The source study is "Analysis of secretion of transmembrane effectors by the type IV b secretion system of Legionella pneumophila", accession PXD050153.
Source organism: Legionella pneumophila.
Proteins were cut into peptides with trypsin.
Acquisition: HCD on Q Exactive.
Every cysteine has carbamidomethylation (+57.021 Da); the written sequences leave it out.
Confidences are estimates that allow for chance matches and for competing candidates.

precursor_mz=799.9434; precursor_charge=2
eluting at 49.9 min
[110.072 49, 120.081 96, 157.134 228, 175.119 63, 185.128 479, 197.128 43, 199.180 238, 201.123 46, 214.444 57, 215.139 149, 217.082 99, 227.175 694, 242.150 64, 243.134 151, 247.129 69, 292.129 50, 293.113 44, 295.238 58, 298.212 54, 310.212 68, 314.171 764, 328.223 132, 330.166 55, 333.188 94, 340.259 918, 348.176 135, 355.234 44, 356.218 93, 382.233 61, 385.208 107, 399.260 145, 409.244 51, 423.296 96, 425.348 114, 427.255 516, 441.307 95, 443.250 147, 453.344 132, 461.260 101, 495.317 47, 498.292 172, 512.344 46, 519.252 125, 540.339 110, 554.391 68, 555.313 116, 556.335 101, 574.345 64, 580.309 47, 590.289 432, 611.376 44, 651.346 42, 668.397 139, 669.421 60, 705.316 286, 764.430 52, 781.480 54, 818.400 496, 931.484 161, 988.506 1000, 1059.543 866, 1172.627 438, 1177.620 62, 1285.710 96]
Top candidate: ALEIIAGILDAGESAR
Certainty: very strong, 99%
Mods: none | Chemical formula: C69H119N19O24 | Error: +2.9 ppm | Explained intensity: 70% | Bond coverage: 12 of 15 | Termini: one end was not made by the enzyme | Residues the ladder does not order: A1-L2, G12-E13, S14-A15
Assigned peaks: [(157.13, "a2"), (175.12, "y1"), (185.13, "b2"), (199.18, "int II-CO"), (215.14, "int LE-CO"), (217.08, "int ES"), (227.18, "int II"), (242.15, "int IAG"), (243.13, "int LE"), (298.21, "int IIA"), (314.17, "b3"), (333.19, "y3"), (355.23, "int IIAG"), (356.22, "int LEI"), (399.26, "a4"), (409.24, "b4-H2O"), (427.26, "b4"), (512.34, "a5"), (519.25, "y5"), (540.34, "b5"), (590.29, "y6"), (611.38, "b6"), (668.40, "b7"), (705.32, "y7"), (781.48, "b8"), (818.40, "y8"), (931.48, "y9"), (988.51, "y10"), (1059.54, "y11"), (1172.63, "y12"), (1285.71, "y13")]